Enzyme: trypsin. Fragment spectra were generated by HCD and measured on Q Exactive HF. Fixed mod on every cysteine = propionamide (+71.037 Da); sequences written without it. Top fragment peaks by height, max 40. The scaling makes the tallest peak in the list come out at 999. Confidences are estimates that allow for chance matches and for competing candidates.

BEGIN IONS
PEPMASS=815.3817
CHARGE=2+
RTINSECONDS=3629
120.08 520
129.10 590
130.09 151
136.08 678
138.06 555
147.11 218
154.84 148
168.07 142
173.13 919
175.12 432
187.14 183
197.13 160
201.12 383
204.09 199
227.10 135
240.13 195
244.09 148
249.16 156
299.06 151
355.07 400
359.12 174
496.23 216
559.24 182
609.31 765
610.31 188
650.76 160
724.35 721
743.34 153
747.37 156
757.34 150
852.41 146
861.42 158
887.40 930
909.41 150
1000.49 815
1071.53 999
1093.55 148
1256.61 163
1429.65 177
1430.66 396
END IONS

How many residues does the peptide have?
Its length is 13 residues.

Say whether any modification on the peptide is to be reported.
No, nothing to report.

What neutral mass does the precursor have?
1628.749 Da, i.e. (m/z − 1.00728) × 2.

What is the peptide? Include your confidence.
SIDNEALYDICFR [0.99]

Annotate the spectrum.
| m/z | ion |
|---|---|
| 175.12 | y_1 |
| 496.23 | y_3 |
| 609.31 | y_4 |
| 724.35 | y_5 |
| 887.40 | y_6 |
| 1000.49 | y_7 |
| 1071.53 | y_8 |
| 1429.65 | y_11 |
| 201.12 | b_2 |
| 559.24 | b_5 |
| 173.13 | a_2 |
| 244.09 | int. NE |
| 359.12 | int. DNE |
| 120.08 | Imm-F |
| 136.08 | Imm-Y |

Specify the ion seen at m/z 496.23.
The ion y_3 accounts for m/z 496.23: the last 3 residues (CFR), charge 1+.

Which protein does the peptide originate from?
Tubulin beta-2A chain (TUBB2A, Q13885), residues 201 to 213.

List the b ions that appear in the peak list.
b2 and b5.

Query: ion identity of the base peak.
The signal at m/z 1071.53 corresponds to y_8, namely the last 8 residues (ALYDICFR), charge 1+.